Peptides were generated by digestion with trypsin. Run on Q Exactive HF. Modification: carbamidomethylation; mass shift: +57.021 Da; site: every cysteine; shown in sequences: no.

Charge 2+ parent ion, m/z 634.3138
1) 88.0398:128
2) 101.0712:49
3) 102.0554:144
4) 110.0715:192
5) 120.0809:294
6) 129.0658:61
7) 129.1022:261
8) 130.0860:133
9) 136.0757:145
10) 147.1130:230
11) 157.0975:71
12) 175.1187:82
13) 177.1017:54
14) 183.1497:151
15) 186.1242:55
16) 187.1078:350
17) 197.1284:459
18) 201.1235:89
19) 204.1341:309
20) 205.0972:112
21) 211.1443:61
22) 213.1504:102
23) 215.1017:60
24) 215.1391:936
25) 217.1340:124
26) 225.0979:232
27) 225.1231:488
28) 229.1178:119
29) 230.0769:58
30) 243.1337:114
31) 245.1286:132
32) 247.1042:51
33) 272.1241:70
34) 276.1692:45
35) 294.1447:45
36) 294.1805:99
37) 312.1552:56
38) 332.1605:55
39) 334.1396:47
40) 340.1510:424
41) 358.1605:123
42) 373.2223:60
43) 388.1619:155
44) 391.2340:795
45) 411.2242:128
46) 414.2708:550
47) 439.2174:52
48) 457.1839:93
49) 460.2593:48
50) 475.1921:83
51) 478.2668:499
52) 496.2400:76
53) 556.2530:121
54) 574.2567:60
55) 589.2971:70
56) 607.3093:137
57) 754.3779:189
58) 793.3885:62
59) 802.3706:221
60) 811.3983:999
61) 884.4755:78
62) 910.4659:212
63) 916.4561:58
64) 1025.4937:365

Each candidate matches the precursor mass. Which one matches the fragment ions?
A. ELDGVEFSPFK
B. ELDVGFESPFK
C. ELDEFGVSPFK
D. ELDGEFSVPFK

Answer: B
Matched b and y ion counts: 9 for A, 11 for B, 8 for C and 7 for D.

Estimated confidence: 99%
Peak labels: imm(D) at 88.0398, a1 at 102.0554, imm(F) at 120.0809, y1-H2O at 129.1022, y1-NH3 at 130.0860, y1 at 147.1130, internal-VG at 157.0975, internal-GF-CO at 177.1017, internal-DV-CO at 187.1078, internal-LD-CO at 201.1235, internal-GF at 205.0972, internal-DV at 215.1017, a2 at 215.1391, internal-PF-CO at 217.1340, b2-H2O at 225.1231, internal-LD at 229.1178, b2 at 243.1337, internal-PF at 245.1286, internal-DVG at 272.1241, y2-H2O at 276.1692, y2 at 294.1805, internal-SPF at 332.1605, internal-GFE at 334.1396, b3-H2O at 340.1510, b3 at 358.1605, y3-H2O at 373.2223, y3 at 391.2340, b4-H2O at 439.2174, y4-H2O at 460.2593, y4 at 478.2668, b5-H2O at 496.2400, y5-H2O at 589.2971, y5 at 607.3093, y6 at 754.3779, y7-H2O at 793.3885, y7 at 811.3983, y8 at 910.4659, y9 at 1025.4937